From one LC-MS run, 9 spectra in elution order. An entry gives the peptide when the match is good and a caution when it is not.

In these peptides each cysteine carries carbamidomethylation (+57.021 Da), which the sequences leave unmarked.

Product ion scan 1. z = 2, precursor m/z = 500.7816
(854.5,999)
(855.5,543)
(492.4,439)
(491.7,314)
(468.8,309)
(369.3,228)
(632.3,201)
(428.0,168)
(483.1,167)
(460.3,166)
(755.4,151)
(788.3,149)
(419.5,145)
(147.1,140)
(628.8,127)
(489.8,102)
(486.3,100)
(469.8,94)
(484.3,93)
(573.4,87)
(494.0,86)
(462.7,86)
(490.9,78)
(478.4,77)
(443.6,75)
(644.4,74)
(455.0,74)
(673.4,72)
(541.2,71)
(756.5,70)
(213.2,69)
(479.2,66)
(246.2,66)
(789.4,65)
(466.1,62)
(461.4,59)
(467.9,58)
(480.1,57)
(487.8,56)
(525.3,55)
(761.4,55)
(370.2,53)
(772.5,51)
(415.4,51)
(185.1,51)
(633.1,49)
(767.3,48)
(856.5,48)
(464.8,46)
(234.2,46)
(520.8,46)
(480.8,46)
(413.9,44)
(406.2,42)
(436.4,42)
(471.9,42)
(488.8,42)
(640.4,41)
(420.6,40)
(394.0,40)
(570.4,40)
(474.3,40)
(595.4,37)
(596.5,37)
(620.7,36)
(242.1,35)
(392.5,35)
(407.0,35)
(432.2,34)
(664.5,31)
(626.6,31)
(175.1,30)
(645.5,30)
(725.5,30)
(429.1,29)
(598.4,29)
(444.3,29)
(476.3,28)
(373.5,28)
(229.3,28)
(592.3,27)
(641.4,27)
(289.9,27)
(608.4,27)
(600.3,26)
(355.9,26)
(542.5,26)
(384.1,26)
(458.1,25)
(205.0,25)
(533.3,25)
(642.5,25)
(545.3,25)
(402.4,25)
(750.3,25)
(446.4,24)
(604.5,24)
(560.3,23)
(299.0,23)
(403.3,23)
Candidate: NAELIVDAR [35%]
Neutral mass: 999.549 Da
Fragment matches:
175.1 y1
246.2 y2
428.0 b4
429.1 b4 13C
460.3 y4
461.4 y4 13C
491.7 precursor-H2O^2
573.4 y5
640.4 b6
755.4 b7
756.5 b7 13C

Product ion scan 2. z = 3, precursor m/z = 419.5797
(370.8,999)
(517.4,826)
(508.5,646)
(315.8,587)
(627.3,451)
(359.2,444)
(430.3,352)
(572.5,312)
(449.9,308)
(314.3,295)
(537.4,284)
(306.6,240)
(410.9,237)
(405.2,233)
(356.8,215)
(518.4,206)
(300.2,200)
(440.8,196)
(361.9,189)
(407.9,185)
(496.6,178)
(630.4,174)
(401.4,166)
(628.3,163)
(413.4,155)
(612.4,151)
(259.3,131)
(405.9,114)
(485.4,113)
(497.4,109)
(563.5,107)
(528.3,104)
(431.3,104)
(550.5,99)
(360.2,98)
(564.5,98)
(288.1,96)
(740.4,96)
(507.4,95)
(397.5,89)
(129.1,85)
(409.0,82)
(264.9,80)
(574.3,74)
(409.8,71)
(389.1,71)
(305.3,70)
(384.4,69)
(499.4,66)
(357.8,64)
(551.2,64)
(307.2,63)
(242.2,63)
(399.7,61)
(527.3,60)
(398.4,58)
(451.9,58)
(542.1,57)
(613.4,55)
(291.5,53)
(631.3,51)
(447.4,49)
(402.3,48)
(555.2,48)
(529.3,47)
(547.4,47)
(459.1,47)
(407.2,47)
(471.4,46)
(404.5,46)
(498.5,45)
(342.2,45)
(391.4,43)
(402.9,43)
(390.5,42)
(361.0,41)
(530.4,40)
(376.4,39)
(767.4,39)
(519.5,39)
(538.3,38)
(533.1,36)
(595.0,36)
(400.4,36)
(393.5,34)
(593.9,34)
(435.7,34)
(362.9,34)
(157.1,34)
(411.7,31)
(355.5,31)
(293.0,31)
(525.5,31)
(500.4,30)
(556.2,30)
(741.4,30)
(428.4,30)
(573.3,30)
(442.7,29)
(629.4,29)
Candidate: GRQEGVLSAALR [98%]
Molecular formula: C52H93N19O17
Neutral mass: 1255.717 Da
Fragment matches:
259.3 y5^2
288.1 y2
314.3 b6^2
315.8 y6^2
359.2 y3
360.2 y3 13C
361.9 b7-H2O^2
370.8 b7^2
430.3 y4
431.3 y4 13C
440.8 b9-H2O^2
449.9 b9^2
485.4 b10^2
517.4 y5
518.4 y5 13C
528.3 b5
529.3 b5 13C
627.3 b6
628.3 b6 13C
630.4 y6
631.3 y6 13C
740.4 b7
741.4 b7 13C

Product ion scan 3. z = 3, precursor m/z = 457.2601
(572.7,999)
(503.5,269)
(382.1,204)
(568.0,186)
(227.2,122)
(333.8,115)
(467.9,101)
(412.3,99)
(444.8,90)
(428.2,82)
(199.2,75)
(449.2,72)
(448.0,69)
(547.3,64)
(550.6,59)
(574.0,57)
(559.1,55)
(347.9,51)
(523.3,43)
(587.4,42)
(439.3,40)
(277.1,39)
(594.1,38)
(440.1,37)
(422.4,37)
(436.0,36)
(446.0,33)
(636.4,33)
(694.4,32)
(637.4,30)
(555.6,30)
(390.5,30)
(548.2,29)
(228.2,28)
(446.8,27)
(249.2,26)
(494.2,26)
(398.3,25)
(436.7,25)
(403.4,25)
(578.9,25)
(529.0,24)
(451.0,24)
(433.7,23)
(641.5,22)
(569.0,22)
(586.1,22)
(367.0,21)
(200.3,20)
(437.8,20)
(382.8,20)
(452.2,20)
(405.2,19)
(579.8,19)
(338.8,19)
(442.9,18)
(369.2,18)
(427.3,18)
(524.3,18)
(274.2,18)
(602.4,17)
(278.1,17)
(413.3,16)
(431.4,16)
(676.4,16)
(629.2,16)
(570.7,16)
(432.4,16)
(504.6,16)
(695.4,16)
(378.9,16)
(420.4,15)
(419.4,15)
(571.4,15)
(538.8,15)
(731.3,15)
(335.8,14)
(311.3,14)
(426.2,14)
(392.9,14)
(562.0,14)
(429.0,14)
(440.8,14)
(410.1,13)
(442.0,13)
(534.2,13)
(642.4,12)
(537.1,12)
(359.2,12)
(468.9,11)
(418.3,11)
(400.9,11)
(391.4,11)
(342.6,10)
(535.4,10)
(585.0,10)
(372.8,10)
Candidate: LLPSAFHGTGLEK [35%]
Neutral mass: 1368.758 Da
Fragment matches:
199.2 a2
227.2 b2
382.1 y11^3
412.3 b8^2
428.2 y4-H2O
429.0 y4-H2O 13C
444.8 y8^2
547.3 y5
548.2 y5 13C
572.7 y11^2

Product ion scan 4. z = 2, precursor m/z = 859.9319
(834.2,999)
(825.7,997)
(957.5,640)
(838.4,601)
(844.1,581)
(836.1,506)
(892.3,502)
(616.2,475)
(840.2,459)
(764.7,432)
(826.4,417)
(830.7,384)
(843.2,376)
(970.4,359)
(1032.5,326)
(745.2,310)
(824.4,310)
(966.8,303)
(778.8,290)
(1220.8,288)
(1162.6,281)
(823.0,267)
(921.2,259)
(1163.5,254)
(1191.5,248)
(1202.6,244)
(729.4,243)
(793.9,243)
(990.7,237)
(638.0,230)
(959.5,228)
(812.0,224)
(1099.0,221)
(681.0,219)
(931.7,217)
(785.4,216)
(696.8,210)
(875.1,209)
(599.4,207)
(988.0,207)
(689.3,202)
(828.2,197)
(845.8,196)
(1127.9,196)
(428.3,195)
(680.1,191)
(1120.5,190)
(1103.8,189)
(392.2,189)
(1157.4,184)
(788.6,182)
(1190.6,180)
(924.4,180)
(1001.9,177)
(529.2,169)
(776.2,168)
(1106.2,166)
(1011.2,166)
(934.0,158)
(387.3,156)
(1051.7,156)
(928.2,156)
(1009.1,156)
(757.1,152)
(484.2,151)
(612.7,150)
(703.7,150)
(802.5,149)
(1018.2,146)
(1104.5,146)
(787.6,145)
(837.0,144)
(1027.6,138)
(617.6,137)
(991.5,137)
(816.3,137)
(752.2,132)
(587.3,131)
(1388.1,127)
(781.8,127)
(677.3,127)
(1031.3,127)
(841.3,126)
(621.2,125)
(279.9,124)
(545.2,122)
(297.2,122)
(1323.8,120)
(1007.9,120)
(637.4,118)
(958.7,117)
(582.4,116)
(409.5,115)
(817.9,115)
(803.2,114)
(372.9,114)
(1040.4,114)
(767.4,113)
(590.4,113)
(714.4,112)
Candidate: LDDGVGGNVYISPEQR [65%]
Neutral mass: 1717.849 Da
Fragment matches:
529.2 y4
616.2 y5
729.4 y6
892.3 y7
1162.6 y10
1163.5 y10 13C
1190.6 b12

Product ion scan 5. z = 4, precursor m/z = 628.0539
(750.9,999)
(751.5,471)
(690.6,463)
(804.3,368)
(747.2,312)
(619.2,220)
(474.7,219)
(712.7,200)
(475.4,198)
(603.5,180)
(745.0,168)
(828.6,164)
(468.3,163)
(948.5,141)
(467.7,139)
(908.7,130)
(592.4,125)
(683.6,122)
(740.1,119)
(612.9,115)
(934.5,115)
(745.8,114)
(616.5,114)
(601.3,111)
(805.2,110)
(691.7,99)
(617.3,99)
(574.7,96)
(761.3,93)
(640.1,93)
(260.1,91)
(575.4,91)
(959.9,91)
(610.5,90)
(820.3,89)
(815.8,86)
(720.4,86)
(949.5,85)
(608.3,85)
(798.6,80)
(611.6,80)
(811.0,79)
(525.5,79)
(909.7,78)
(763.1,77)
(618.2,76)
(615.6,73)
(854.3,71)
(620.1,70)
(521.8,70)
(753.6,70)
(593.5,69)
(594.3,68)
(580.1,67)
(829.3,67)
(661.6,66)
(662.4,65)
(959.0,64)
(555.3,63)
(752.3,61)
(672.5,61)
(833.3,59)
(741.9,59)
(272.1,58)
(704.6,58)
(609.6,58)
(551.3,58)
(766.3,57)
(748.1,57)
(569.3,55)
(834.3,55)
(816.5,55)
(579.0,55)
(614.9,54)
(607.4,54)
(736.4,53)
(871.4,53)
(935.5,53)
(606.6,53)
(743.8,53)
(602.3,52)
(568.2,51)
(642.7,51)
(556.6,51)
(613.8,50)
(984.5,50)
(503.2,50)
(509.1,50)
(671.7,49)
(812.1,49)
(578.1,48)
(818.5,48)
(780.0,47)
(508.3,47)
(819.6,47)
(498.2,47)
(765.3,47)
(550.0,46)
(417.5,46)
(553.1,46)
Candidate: VCDSMTCYIGGHEDVLGAIRQK [90%]
Molecular formula: C104H169N31O35S3
Neutral mass: 2508.186 Da
Fragment matches:
260.1 b2
672.5 y6
683.6 y18^3
690.6 y13^2
747.2 y14^2
750.9 y20^3
804.3 y21^3 or b14-H2O^2
828.6 y15^2
854.3 b7
908.7 y16^2

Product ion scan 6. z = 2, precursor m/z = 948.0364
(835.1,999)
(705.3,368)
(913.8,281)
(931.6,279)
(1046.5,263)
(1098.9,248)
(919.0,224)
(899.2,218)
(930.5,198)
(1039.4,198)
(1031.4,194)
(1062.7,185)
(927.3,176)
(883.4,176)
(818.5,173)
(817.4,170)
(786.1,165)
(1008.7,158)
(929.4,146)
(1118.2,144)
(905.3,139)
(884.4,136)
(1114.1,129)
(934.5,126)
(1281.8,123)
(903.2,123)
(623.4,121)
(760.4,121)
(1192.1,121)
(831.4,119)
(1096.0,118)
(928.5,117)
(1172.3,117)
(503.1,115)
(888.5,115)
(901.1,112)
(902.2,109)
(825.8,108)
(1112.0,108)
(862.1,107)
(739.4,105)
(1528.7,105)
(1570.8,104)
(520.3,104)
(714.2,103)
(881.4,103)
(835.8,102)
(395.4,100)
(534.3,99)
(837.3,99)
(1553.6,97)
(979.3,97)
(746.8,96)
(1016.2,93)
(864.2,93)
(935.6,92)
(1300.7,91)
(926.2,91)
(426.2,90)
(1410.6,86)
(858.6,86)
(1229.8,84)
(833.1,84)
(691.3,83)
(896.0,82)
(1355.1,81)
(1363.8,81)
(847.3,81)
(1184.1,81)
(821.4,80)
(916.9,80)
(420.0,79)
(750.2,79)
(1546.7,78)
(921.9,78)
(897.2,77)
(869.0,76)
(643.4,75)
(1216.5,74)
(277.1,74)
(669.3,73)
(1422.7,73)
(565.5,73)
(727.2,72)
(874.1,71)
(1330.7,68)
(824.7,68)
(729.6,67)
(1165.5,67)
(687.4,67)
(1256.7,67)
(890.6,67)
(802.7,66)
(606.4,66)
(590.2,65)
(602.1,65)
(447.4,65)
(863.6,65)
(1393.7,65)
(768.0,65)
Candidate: LLPQLFHGAQVTSNEIK [90%]
Molecular formula: C86H139N23O25
Neutral mass: 1894.058 Da
Fragment matches:
503.1 y4
565.5 b5
590.2 y5
691.3 y6
821.4 a7
831.4 b7-H2O
835.1 y15^2
888.5 b8-H2O
1046.5 y10
1165.5 y11-H2O
1330.7 y12

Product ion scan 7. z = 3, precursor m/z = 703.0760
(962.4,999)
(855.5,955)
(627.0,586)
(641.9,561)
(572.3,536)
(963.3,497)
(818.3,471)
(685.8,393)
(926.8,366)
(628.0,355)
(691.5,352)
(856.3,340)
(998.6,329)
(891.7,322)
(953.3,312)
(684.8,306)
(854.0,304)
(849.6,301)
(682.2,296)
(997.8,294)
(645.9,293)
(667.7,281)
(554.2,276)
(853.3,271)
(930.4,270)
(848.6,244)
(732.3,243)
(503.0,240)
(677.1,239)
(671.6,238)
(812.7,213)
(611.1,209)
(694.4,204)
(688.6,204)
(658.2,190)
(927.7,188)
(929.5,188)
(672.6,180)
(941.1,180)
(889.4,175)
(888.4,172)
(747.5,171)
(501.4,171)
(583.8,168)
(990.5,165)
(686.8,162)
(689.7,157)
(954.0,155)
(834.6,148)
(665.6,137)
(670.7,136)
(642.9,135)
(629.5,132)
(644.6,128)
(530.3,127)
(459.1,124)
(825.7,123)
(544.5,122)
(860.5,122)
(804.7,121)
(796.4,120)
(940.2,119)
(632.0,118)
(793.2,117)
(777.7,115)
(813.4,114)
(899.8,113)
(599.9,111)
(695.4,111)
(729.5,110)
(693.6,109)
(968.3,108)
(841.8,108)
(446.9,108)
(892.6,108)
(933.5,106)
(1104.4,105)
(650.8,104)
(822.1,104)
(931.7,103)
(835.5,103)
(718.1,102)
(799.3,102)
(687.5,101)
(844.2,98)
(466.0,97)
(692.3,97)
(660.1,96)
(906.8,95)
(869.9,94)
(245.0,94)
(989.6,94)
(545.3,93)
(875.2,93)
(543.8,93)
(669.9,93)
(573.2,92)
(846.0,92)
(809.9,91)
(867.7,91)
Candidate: IAAFNEVKDDLGYGLLLKK [90%]
Molecular formula: C98H159N23O28
Neutral mass: 2106.206 Da
Fragment matches:
501.4 y4
503.0 y9^2
641.9 y17^3
671.6 y6
682.2 y12^2
747.5 b14^2
834.6 y7
835.5 y7 13C
853.3 y15^2
855.5 b8-H2O
860.5 b16^2
891.7 y8
892.6 y8 13C
926.8 y16^2
962.4 y17^2
997.8 y18^2

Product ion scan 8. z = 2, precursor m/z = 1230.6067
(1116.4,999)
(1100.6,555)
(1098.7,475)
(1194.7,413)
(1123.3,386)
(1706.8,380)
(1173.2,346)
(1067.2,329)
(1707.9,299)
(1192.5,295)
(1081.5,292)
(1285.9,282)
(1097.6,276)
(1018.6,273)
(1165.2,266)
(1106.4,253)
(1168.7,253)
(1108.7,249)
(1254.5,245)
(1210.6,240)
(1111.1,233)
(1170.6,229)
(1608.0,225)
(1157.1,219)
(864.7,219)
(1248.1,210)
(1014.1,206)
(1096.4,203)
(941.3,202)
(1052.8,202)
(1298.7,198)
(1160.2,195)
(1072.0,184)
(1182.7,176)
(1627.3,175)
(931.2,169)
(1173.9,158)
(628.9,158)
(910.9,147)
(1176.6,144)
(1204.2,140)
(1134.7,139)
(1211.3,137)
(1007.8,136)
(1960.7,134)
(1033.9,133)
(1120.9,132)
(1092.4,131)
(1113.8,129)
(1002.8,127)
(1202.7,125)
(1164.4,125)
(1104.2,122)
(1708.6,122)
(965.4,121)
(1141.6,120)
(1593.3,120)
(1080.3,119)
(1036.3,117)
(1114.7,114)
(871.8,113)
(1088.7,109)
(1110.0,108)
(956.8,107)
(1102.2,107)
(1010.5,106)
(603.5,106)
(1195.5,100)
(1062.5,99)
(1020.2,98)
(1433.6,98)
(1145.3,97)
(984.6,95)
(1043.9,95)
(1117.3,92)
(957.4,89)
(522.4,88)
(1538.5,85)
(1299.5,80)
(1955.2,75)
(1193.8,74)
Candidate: unidentified
Neutral mass: 2459.199 Da

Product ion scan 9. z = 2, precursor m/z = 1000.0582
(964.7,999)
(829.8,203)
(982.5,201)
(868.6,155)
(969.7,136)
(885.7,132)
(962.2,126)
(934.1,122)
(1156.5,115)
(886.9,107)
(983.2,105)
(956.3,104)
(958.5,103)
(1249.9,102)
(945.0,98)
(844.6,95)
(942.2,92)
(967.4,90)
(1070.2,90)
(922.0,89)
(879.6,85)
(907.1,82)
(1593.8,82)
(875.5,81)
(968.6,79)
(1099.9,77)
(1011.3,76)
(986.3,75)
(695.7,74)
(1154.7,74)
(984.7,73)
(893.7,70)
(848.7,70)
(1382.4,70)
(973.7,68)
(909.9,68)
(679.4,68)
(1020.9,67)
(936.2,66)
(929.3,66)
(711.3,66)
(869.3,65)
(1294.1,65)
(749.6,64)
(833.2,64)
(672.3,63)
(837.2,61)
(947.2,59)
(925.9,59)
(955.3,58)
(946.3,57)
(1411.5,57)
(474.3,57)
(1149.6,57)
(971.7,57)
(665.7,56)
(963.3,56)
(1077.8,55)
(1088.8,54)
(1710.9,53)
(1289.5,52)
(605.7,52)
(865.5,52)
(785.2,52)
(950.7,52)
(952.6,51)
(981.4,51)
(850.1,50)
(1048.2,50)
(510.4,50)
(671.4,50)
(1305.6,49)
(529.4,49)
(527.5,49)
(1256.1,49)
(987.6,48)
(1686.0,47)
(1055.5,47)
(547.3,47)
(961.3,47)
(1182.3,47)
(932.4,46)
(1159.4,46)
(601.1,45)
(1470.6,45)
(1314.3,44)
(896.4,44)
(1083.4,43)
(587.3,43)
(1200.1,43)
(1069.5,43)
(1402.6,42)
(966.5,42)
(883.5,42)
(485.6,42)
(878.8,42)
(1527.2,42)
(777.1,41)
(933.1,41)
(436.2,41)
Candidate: none found
Neutral mass: 1998.102 Da

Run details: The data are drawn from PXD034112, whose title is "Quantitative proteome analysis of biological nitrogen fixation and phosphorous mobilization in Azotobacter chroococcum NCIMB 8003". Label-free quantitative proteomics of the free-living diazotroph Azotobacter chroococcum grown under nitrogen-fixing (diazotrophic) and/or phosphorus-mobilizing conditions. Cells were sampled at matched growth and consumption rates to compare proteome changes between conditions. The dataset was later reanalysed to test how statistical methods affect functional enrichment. Conditions of this sample: organism: Azotobacter chroococcum; strain: NCIMB 8003; material: cells. Digestion of the proteins employed trypsin. Tandem mass spectra were obtained on Orbitrap Fusion by means of CID fragmentation. Fragment masses are of low resolution, good to about 0.5 m/z.